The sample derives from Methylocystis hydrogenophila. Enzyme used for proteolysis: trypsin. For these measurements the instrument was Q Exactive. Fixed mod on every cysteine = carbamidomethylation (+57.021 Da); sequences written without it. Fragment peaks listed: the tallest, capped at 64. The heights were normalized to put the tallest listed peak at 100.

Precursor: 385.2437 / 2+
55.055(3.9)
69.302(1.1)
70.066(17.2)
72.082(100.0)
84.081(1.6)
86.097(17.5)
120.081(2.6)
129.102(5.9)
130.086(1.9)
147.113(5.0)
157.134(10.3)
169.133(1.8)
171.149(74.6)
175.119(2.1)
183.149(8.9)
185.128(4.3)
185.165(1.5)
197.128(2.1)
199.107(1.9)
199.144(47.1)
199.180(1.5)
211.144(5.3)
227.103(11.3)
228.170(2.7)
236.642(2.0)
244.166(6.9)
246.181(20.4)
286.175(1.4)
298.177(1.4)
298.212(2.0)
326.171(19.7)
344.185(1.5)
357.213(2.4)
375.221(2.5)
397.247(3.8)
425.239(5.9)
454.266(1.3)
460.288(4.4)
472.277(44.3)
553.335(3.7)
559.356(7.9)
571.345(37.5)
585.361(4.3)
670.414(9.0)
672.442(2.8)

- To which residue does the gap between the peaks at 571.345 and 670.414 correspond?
  The difference is 99.069, which corresponds to valine (V), residue mass 99.068.

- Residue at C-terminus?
  Lysine, K.

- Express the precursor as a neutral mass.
  Applying (m/z − 1.00728) × 2 yields 768.473 Da.

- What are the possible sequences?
  1. VVVPEVK | 99%

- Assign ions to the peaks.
  70.07 -> Imm-P, 72.08 -> Imm-V, 84.08 -> Imm-K-NH3, 129.10 -> y1-H2O, 130.09 -> y1-NH3, 147.11 -> y1, 169.13 -> int. VP-CO, 171.15 -> a2, 197.13 -> int. VP, 199.11 -> int. PE-CO, 199.14 -> b2, 227.10 -> int. PE, 228.17 -> y2-H2O, 236.64 -> y4^2+, 246.18 -> y2, 286.18 -> y5^2+, 298.21 -> b3, 326.17 -> int. VPE, 357.21 -> y3-H2O, 375.22 -> y3, 425.24 -> int. VVPE, 454.27 -> y4-H2O, 472.28 -> y4, 553.34 -> y5-H2O, 571.35 -> y5, 670.41 -> y6

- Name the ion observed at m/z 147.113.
  The peak at m/z 147.113 is the ion y1, which here means the last residue (K), charge 1+.

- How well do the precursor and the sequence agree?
  Calculated m/z 385.2445 implies an error of -2.2 ppm.